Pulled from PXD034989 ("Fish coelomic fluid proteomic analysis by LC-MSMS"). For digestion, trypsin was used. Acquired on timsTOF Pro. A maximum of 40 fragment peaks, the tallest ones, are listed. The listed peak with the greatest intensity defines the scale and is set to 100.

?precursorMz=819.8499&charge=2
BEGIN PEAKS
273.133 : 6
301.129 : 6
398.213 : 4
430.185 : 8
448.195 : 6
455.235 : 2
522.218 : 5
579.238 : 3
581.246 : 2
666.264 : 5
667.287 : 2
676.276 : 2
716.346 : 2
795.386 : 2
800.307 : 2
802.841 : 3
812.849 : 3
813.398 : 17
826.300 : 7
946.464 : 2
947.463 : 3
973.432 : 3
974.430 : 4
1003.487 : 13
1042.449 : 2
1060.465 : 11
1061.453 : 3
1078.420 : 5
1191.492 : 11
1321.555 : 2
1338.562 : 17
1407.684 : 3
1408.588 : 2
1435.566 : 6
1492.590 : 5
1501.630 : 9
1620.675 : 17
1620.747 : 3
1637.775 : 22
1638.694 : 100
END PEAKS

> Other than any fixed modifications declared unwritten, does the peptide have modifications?
Yes, it carries carbamidomethylation on C6.

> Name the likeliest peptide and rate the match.
  HYFMSC[Carbamidomethyl]PNFGHGGK, confident

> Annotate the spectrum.
273.133 -> a2; 301.129 -> b2; 398.213 -> y4; 430.185 -> b3-H2O; 448.195 -> b3; 455.235 -> y5; 522.218 -> y10-NH3++; 579.238 -> b4; 666.264 -> b5; 716.346 -> y7; 813.398 -> y8; 826.300 -> b6; 973.432 -> y9; 974.430 -> y9 iso1; 1042.449 -> y10-H2O; 1060.465 -> y10; 1191.492 -> y11; 1321.555 -> y12-NH3; 1338.562 -> y12; 1435.566 -> b12; 1492.590 -> b13; 1501.630 -> y13; 1638.694 -> parent

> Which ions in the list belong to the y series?
y4, y5, y7, y8, y9, y10, y11, y12 and y13.

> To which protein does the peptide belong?
Hemopexin (hpxb, A0A1S3MVQ2, Salmo salar), residues 235 to 248.